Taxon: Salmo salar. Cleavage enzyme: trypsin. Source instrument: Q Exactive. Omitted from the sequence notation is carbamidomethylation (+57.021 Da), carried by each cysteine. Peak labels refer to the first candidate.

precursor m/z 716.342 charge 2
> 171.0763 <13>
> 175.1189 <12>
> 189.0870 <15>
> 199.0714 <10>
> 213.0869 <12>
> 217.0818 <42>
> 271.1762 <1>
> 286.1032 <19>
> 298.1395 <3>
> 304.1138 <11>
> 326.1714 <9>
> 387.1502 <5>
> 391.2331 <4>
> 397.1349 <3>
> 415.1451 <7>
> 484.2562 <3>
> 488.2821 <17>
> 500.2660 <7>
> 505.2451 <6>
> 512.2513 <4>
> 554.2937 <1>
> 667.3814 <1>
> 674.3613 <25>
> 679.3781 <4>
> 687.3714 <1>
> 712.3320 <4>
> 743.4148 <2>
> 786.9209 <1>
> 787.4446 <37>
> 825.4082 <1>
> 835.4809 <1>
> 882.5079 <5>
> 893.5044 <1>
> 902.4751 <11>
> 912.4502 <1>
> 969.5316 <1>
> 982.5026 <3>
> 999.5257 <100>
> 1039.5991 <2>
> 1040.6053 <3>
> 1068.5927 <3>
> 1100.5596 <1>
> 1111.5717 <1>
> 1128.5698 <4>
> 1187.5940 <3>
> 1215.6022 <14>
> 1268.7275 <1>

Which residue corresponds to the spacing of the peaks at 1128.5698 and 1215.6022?
The spacing of 87.0324 matches serine (S), whose residue mass is 87.0320.

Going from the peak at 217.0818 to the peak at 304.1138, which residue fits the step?
They sit 87.0320 apart, and that matches serine (S) (residue mass 87.0320).

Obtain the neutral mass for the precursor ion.
1430.669 Da [(m/z − 1.00728) × 2].

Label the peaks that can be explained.
y1 +R 175.1189; y4 +AEL 488.2821; y5 +W 674.3613; y6 +L 787.4446; y7 +D 902.4751; y8 +P 999.5257; y8^2+ 500.2660; y9 +E 1128.5698; y10 +S 1215.6022; b2 +TD 217.0818; b3 +S 304.1138; y2-17 271.1762; y8-17 982.5026; b2-18 199.0714; b3-18 286.1032; b4-18 415.1451; a2 189.0870; internal-PD 213.0869; internal-PDL 326.1714; internal-PDLW 512.2513; internal-PDLWAE 712.3320

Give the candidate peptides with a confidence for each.
1) TDSEPDLWAELR (almost certain)

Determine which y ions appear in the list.
y1, y4, y5, y6, y7, y8, y9 and y10.